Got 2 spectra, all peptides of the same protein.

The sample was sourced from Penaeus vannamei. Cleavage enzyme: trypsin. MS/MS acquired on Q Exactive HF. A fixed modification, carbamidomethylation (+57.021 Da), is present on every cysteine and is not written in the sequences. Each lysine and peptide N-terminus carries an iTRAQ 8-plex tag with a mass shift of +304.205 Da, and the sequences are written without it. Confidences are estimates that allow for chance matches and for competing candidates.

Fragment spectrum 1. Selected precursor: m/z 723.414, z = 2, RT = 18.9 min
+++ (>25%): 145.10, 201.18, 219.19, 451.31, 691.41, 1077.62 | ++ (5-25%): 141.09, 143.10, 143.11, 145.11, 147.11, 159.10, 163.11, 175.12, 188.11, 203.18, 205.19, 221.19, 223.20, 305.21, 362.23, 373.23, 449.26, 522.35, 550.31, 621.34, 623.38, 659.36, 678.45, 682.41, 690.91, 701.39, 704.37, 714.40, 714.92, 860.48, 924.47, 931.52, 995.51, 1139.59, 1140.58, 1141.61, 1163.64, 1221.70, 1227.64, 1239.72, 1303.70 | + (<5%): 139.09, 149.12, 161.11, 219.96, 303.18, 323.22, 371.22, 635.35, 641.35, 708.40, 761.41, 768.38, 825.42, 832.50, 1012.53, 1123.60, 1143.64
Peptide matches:
#1 GSTAM[+15.9949]GVAK: 0.99
Fragment assignments: precursor-CH4SO++ at 691.41, y1+ at 451.31, b1+ at 362.23, y2+ at 522.35, b4+ at 621.34, b2+ at 449.26, y4+ at 678.45, b3+ at 550.31, b7+ at 924.47, b8+ at 995.51, b5+ at 768.38, b6+ at 825.42

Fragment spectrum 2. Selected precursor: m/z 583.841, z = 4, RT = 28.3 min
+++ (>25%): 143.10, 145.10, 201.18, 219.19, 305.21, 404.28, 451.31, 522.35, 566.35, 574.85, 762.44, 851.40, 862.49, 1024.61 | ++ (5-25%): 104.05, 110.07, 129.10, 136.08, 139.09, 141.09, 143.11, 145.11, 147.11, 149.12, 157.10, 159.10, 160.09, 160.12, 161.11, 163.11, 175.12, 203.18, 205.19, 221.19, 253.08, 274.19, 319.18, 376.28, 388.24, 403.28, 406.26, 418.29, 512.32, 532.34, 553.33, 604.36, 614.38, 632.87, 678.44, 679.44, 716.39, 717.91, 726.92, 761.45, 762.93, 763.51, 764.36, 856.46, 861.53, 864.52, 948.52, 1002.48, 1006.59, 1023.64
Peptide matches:
#1 LNQDKGSTAMGVAK: 0.99
Fragment assignments: y1+ at 451.31, y2+ at 522.35, b9++ at 762.44, b11++ at 856.46, b1+ at 418.29, y4+ at 678.44, b6++ at 632.87, b5++ at 604.36, b2+ at 532.34, imm. M at 104.05, b8-H2O++ at 717.91, b8++ at 726.92

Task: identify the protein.
Phosphate carrier protein, mitochondrial (C7M84_008017, A0A3R7MZV2).

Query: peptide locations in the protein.
LNQDKGSTAMGVAK (278-291), GSTAMGVAK (283-291).

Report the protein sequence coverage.
Of 350 residues, they cover 14 (4%).